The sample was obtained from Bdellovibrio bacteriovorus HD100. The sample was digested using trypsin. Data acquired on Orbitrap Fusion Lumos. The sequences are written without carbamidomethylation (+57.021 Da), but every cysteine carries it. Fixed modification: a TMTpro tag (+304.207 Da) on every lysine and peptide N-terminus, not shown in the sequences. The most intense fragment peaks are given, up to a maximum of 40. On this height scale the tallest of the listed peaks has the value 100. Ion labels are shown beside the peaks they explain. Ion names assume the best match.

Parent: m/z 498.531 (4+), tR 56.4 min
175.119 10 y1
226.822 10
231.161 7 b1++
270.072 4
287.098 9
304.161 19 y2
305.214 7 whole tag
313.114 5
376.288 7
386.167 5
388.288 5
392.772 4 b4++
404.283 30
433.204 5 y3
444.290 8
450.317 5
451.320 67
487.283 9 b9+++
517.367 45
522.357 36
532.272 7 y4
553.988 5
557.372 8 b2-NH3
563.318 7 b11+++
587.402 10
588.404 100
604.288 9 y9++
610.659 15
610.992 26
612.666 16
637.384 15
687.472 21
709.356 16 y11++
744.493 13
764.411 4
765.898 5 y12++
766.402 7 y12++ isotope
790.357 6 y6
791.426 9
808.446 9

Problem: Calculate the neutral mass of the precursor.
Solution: 1990.095 Da [(m/z − 1.00728) × 4].

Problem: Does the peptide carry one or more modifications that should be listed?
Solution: No, nothing to report.

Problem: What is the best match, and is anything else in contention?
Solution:
1. RLPLFNREEVEER, very high
Likely co-fragmented peptide: VIAVGNDAK [z=3] - y1 451.320, b2 517.367, y2 522.357, b3 588.404, y3 637.384, b4 687.472, b5 744.493, y5 808.446